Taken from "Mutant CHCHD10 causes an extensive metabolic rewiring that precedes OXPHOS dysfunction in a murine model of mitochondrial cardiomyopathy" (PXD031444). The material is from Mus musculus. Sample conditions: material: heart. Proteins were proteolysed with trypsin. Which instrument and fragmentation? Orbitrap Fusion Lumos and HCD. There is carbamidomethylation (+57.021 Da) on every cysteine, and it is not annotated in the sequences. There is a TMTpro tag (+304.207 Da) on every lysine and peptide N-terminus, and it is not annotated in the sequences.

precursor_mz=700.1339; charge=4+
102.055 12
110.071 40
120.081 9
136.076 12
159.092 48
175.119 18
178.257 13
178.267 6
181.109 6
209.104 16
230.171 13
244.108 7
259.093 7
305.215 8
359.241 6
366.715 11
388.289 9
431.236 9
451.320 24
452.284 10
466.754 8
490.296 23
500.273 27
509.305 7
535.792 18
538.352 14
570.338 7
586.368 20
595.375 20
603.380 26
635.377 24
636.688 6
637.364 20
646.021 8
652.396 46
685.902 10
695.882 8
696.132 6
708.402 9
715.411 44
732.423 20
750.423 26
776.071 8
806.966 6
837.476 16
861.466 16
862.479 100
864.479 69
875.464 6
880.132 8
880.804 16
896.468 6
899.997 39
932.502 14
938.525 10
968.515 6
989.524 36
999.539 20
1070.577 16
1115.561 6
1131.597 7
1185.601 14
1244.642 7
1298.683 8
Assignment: FGQAEKTELDAHFENLLAR
Confidence: very high, 99%
Lower-ranked matches: n/a
Modifications: only the fixed ones; Elemental formula: C113[13C]14H199N29[15N]4O37; Calculated monoisotopic mass: 2796.5056 Da; Mass error: +0.3 ppm; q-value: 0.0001; Neutral mass: 2796.506 Da; Order not fixed by the main ion series: E5-K6, L17-A18
Fragment ions:
ion	m/z
imm(E)	102.055
imm(H)	110.071
imm(F)	120.081
y1	175.119
int AH-CO	181.109
int AH	209.104
intact tag	305.215
y3	359.241
b1	452.284
y8++	500.273
b2	509.305
y9++	535.792
y5	586.368
b6++	635.377
b3	637.364
b12+++	646.021
b7++	685.902
precursor-NH3++++	695.882
precursor-NH3++++ isotope	696.132
b4	708.402
y6	715.411
b8++	750.423
b15+++	776.071
b9++	806.966
y7	862.479
b10++	864.479
b11++	899.997
y8	999.539
y9	1070.577
y10	1185.601
y11	1298.683